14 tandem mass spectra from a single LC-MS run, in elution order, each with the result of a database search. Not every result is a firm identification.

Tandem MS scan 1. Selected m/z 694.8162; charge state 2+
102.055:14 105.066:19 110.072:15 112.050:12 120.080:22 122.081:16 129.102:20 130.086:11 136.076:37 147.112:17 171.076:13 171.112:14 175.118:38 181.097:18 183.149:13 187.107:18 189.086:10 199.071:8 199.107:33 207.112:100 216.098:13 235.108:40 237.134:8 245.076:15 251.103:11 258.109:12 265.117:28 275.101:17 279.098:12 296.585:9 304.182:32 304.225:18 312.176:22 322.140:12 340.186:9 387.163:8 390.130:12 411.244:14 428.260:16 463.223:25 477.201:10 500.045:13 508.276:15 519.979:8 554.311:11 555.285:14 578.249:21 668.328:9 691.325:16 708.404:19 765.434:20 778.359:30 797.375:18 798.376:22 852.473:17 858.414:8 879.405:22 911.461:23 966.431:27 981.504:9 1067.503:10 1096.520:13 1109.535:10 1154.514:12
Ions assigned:
  175.118 y1 +R
  463.223 y5
  578.249 y6 +D
  691.325 y7 +L
  778.359 y8 +S
  879.405 y9 +T
  966.431 y10 +S
  1067.503 y11 +T
  1154.514 y12 +S
  235.108 b2 +SF
  322.140 b3 +S
  207.112 a2
  120.080 imm(F)
Peptide call: SFSTSTSLDSSGGR 99%
Mods: none | Neutral mass: 1387.618 Da

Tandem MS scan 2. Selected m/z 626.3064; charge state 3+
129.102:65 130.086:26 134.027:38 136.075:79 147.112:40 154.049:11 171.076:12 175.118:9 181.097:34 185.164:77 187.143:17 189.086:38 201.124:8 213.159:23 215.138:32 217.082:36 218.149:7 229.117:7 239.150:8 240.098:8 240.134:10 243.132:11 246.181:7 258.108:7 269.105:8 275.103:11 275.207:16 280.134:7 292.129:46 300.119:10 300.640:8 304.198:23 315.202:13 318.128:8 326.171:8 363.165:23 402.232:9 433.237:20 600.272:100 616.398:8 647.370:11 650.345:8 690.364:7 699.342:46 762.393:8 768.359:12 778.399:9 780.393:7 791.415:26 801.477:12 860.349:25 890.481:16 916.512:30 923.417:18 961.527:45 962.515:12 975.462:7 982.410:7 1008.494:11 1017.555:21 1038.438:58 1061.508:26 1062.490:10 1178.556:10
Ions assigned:
  147.112 y1 +K
  275.207 y2 +K
  616.398 y5 +DLI
  801.477 y7 +GQ
  916.512 y8 +N(+0.98)
  1017.555 y9 +T
  1178.556 y10 +C(+58.01)
  600.272 b5
  300.640 b5++
  699.342 b6 +V
  860.349 b7 +C(+58.01)
  129.102 y1-H2O
  130.086 y1-NH3
  292.129 b5-NH3++
Peptide call: DRVNDVC(+58.01)TN(+0.98)GQDLIKK 98%
Mods: carboxymethylation on C7 and deamidation on N9 | Neutral mass: 1875.897 Da

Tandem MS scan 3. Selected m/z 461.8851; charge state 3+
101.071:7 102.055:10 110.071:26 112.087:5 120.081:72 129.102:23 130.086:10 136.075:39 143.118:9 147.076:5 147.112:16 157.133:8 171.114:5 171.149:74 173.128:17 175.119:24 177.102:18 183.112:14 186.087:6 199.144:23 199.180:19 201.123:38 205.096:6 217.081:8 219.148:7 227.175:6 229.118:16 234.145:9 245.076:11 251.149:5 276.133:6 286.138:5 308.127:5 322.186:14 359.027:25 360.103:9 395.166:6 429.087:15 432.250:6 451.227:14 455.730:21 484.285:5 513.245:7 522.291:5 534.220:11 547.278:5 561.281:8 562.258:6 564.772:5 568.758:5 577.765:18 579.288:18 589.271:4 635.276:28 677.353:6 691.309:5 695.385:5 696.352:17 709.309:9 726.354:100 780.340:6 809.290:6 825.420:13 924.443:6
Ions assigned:
  175.119 y1 +R
  455.730 y7++
  513.245 y8++ +D
  577.765 y9++ +E
  635.276 y10++ +D
  229.118 b2 +LD
  709.309 y5-NH3
  780.340 y6-NH3
  568.758 y9-H2O++
  201.123 a2
  360.103 int DED
  102.055 imm(E)
  112.087 imm(R-NH3)
  136.075 imm(Y)
Peptide call: LDEDLAAYC(+58.01)RR with an M+1 precursor 99%
Mods: carboxymethylation on C9 | Neutral mass: 1382.633 Da (M+1 peak)

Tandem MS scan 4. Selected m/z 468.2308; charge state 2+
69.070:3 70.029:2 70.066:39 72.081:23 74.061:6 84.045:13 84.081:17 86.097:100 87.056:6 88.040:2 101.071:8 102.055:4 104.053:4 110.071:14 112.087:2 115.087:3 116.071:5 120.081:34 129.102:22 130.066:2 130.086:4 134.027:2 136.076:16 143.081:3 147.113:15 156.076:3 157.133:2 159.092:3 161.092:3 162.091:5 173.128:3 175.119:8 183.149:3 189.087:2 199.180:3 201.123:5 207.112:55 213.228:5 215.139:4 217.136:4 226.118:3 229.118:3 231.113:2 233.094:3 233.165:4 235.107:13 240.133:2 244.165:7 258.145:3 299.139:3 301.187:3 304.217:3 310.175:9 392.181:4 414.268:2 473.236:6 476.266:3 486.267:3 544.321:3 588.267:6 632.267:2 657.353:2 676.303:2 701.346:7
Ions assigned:
  147.113 y1 +K
  310.175 y2 +Y
  473.236 y3 +Y
  588.267 y4 +D
  701.346 y5 +I
  235.107 b2 +SF
  129.102 y1-H2O
  130.086 y1-NH3
  207.112 a2
  201.123 int ID-CO
  229.118 int ID
  392.181 int IDY
  84.081 imm(K-NH3)
  86.097 imm(L/I)
  88.040 imm(D)
  120.081 imm(F)
  136.076 imm(Y)
Peptide call: SFIDYYK 85%
Mods: none | Neutral mass: 934.447 Da

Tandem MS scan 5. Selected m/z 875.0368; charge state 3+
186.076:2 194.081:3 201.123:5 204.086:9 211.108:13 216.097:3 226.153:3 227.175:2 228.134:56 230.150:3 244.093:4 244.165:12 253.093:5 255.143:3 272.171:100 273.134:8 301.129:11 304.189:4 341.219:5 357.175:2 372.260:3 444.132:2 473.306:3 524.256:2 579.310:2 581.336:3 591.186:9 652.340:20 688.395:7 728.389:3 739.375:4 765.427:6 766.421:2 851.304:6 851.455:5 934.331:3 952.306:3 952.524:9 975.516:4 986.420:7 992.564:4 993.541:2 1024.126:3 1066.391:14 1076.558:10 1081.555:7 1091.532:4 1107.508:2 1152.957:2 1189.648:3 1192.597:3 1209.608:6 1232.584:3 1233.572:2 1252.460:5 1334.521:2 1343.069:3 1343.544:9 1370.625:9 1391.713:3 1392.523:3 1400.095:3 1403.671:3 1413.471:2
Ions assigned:
  244.165 y2 +PK
  372.260 y3 +K
  473.306 y4 +T
  688.395 y6 +SQ
  851.455 y7 +Y
  952.524 y8 +T
  1081.555 y9 +E
  1209.608 y10 +Q
  1370.625 y11 +C(+58.01)
  301.129 b2 +HY
  591.186 b4 +C(+58.01)E
  851.304 b6 +PY
  1066.391 b8 +TN
  1252.460 b9 +W
  1413.471 b10 +C(+58.01)
  226.153 y2-H2O
  1192.597 y10-NH3
  1152.957 y18-NH3++
  444.132 b3-H2O
  934.331 b7-H2O
  273.134 a2
Peptide call: HYC(+58.01)EPYTNWC(+58.01)QETYSQTKPK with an M+1 precursor 99%
Mods: carboxymethylation on C3 and carboxymethylation on C10 | Neutral mass: 2622.089 Da (M+1 peak)

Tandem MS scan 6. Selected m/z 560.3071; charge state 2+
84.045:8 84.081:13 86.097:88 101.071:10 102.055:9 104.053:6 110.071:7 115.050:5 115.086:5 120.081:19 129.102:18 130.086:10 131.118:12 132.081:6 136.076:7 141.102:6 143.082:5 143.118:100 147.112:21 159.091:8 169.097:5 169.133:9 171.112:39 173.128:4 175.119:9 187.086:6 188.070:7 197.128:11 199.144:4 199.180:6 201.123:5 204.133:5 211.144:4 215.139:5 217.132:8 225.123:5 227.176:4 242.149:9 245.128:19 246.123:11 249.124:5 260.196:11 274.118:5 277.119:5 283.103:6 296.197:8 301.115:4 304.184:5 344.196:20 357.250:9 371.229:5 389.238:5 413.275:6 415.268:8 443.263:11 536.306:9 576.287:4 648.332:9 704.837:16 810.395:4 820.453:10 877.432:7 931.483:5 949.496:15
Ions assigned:
  147.112 y1 +K
  260.196 y2 +I
  389.238 y3 +E
  536.306 y4 +F
  820.453 y7 +GNL
  949.496 y8 +E
  171.112 b2 +AV
  129.102 y1-H2O
  130.086 y1-NH3
  371.229 y3-H2O
  931.483 y8-H2O
  143.118 a2
  249.124 int FE-CO
  277.119 int FE
  283.103 int EGN-H2O
  301.115 int EGN
  84.045 imm(E-H2O)
  84.081 imm(K-NH3)
  86.097 imm(L/I)
  102.055 imm(E)
  120.081 imm(F)
Peptide call: AVEGNLFEIK 99%
Mods: none | Neutral mass: 1118.600 Da

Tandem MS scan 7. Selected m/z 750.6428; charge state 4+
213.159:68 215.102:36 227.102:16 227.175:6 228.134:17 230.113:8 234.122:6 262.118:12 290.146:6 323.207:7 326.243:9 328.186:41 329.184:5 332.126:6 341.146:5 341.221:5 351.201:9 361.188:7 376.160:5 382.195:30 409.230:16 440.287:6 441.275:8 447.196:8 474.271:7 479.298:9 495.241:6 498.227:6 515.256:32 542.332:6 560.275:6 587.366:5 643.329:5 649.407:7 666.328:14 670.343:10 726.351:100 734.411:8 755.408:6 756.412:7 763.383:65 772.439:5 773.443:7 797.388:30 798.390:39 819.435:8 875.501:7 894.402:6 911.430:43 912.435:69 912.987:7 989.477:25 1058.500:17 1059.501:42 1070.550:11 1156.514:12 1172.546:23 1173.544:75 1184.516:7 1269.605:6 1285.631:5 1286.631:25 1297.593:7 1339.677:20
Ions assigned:
  409.230 y3 +PHR
  666.328 y6 +GAE
  763.383 y7 +P
  382.195 y7++
  989.477 y9 +PE
  495.241 y9++
  1339.677 y13
  670.343 y13++
  819.435 y16++ +GLK
  215.102 b2 +DV
  328.186 b3 +L
  441.275 b4 +I
  1070.550 y10-H2O
  1286.631 b26-NH3++
  230.113 int GTA
  326.243 int VLI
  351.201 int PGPV
Peptide call: DVLITQM(+15.99)GTAQSVGLKPGPVPEPGAEPHR with an M+2 precursor 85%
Mods: oxidation on M7 | Neutral mass: 2998.542 Da (M+2 peak)

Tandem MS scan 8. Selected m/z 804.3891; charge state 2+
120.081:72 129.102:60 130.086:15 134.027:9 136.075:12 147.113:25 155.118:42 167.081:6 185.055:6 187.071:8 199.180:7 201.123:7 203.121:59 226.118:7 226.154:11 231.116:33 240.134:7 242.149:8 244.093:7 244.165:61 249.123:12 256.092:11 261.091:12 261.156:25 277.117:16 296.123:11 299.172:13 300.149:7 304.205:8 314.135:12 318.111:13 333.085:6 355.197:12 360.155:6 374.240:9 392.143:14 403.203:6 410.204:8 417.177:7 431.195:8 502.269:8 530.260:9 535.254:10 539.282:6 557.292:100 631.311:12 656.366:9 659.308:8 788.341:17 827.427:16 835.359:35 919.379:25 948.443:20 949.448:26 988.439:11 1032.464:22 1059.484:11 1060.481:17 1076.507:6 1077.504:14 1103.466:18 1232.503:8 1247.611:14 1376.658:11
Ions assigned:
  147.113 y1 +K
  261.156 y2 +N
  374.240 y3 +L
  535.254 y4 +C(+58.01)
  835.359 y7 +GNE
  948.443 y8 +L
  1076.507 y9 +Q
  231.116 b2 +VM
  360.155 b3 +E
  417.177 b4 +G
  530.260 b5 +L
  129.102 y1-H2O
  130.086 y1-NH3
  1059.484 y9-NH3
  203.121 a2
  502.269 a5
  299.172 int GLQ
  318.111 int MEG
  431.195 int MEGL
  949.448 y8 iso1
  1060.481 y9-NH3 iso1
  1077.504 y9 iso1
Peptide call: VMEGLQLGNEC(+58.01)LNK with an M+2 precursor 90% / VMEGLQ(+0.98)LGNEC(+58.01)LNK with an M+1 precursor 10%
Mods: carboxymethylation on C11 | Neutral mass: 1606.764 Da (M+2 peak)

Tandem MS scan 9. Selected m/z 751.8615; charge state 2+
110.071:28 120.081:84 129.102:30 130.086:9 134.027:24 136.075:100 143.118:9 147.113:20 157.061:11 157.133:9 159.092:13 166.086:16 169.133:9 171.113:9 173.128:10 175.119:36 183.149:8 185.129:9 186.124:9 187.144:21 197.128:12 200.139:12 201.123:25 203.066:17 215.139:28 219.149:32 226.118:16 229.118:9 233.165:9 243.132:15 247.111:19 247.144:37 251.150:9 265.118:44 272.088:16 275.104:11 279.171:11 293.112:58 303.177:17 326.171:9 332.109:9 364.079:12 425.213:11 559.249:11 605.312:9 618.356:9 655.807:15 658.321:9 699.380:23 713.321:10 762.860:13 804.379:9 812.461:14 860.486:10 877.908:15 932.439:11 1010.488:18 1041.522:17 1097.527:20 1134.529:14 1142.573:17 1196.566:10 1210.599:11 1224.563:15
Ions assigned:
  166.086 y1 +F
  279.171 y2 +L
  1010.488 y8
  1097.527 y9 +S
  1210.599 y10 +I
  293.112 b2 +YE
  1224.563 b10
  275.104 b2-H2O
  265.118 a2
  120.081 imm(F)
  136.075 imm(Y)
Peptide call: YEISPDREYALF 60%
Neutral mass: 1501.708 Da

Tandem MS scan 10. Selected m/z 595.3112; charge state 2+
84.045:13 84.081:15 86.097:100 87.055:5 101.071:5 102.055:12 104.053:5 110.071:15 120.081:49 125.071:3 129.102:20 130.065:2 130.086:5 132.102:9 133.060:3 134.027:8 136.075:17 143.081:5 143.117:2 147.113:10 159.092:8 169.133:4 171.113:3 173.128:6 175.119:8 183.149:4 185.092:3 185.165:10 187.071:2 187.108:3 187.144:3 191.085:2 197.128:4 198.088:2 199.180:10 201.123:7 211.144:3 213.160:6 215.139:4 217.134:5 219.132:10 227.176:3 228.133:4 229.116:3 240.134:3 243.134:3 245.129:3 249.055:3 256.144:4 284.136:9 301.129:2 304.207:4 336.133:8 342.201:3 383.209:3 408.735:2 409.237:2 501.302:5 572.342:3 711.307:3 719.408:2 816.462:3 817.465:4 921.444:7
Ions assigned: no ion series assigned
Peptide call: unknown
Neutral mass: 1188.608 Da

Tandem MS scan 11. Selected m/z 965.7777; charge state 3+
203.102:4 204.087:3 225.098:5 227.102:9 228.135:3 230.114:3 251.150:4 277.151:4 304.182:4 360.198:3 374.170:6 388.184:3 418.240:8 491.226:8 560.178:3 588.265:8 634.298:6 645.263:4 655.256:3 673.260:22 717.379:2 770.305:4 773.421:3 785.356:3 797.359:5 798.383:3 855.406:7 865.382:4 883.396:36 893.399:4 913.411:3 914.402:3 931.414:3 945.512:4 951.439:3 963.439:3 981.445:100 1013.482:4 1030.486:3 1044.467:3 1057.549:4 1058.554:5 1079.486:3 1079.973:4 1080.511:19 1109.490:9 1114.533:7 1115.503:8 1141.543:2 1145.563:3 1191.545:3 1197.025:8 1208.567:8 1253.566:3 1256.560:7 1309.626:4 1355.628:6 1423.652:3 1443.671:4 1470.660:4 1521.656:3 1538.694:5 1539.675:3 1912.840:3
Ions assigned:
  360.198 y3 +NAR
  634.298 y5 +C(+58.01)L
  797.359 y6 +Y
  981.445 y8 +PS
  491.226 y8++
  1080.511 y9 +V
  1208.567 y10 +Q
  1309.626 y11 +T
  1423.652 y12 +N
  1538.694 y13 +D
  225.098 b2 +HS
  560.178 b5 +SSC(+58.01)
  673.260 b6 +L
  770.305 b7 +P
  883.396 b8 +L
  1109.490 b10 +PE
  1256.560 b11 +F
  1355.628 b12 +V
  1470.660 b13 +D
  963.439 y8-H2O
  1191.545 y10-NH3
  1521.656 y13-NH3
  655.256 b6-H2O
  865.382 b8-H2O
  645.263 a6
  855.406 a8
  227.102 int PE
  228.135 int QV
  230.114 int TQ
  374.170 int PEF
  588.265 int PEFVD
Peptide call: HSSSC(+58.01)LPLPEFVDNTQVPSYC(+58.01)LNAR with an M+2 precursor 99%
Mods: carboxymethylation on C5 and carboxymethylation on C21 | Neutral mass: 2894.311 Da (M+2 peak)

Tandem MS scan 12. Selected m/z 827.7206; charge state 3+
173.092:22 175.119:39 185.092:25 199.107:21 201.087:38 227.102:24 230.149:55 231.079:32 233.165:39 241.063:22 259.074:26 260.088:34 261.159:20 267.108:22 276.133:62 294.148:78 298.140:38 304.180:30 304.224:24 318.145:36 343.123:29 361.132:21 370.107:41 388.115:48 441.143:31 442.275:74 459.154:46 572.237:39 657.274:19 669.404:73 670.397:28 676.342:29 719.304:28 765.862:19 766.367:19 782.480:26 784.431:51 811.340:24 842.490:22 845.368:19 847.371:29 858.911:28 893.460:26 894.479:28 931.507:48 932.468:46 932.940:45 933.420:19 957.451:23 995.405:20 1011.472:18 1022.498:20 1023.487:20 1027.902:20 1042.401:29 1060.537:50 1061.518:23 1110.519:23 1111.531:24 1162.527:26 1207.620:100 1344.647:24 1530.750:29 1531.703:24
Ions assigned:
  175.119 y1 +R
  442.275 y4 +PAV
  669.404 y6 +NL
  784.431 y7 +N(+0.98)
  931.507 y8 +F
  1060.537 y9 +E
  1207.620 y10 +F
  1344.647 y11 +H
  1530.750 y13 +GE
  765.862 y13++
  858.911 y14++ +W
  1023.487 y17-H2O++
  933.420 b9-H2O
  260.088 int SGD
  766.367 y13++ iso1
Peptide call: SASGDTVFWGEHFEFN(+0.98)NLPAVR 85%
Mods: deamidation on N16 | Neutral mass: 2480.140 Da

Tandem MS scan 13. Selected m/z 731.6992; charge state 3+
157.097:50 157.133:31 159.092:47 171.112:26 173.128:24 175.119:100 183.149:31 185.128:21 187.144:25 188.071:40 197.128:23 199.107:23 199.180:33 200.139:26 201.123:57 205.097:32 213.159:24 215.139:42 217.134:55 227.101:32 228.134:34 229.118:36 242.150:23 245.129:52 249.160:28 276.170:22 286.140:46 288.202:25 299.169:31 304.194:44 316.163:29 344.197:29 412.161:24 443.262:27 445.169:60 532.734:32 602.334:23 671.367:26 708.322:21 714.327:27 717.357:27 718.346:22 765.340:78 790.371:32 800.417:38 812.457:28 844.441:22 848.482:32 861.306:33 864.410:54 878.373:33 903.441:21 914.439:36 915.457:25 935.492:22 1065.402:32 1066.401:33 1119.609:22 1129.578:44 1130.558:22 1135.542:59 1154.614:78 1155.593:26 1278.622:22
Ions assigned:
  708.322 y6
  765.340 y7 +G
  864.410 y8 +V
  1278.622 y12
  228.134 b2 +IN
  299.169 b3 +A
  914.439 b9
  200.139 a2
Peptide call: INAAMN(+0.98)GQLPFAVVGSMDEVK with an M+1 precursor 75%
Neutral mass: 2192.076 Da (M+1 peak)

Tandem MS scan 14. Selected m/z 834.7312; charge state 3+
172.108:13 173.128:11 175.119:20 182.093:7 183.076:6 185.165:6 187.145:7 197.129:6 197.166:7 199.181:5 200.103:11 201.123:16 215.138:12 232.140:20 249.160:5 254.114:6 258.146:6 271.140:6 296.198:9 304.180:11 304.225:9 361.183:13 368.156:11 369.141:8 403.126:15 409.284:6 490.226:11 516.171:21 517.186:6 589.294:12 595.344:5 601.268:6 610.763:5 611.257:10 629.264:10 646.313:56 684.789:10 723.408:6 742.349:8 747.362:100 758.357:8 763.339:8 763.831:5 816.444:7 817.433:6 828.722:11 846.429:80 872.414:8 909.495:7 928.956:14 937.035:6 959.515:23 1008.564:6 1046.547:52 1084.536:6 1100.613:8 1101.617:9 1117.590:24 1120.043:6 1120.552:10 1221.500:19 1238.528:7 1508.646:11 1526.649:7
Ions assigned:
  175.119 y1 +R
  232.140 y2 +G
  361.183 y3 +E
  490.226 y4 +E
  589.294 y5 +V
  646.313 y6 +G
  747.362 y7 +T
  846.429 y8 +V
  959.515 y9 +I
  1046.547 y10 +S
  1117.590 y11 +A
  872.414 y16++
  928.956 y17++ +L
  200.103 b2 +QA
  271.140 b3 +A
  1238.528 b11
  182.093 b2-H2O
  183.076 b2-NH3
  254.114 b3-NH3
  368.156 b4-H2O
  369.141 b4-NH3
  516.171 b5-NH3
  629.264 b6-NH3
  742.349 b7-NH3
  1221.500 b11-NH3
  1526.649 b14-NH3
  172.108 a2
  828.722 parent-H2O+++
  173.128 int SI-CO
  201.123 int SI
  258.146 int VTG
Peptide call: QAADM(+15.99)ILLDDNFASIVTGVEEGR plus a sodium ion in place of a proton (+21.982 Da), site not determined 90%
Neutral mass: 2501.172 Da

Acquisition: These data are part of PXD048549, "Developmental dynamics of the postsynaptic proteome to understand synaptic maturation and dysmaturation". Organisms in this study: Callithrix jacchus and Mus musculus. Conditions of this sample: health: normal; time: adult; extract: postsynaptic density fraction. Peptides were generated by digestion with trypsin. The fragmentation method was HCD, and the measurements were made on Q Exactive HF-X.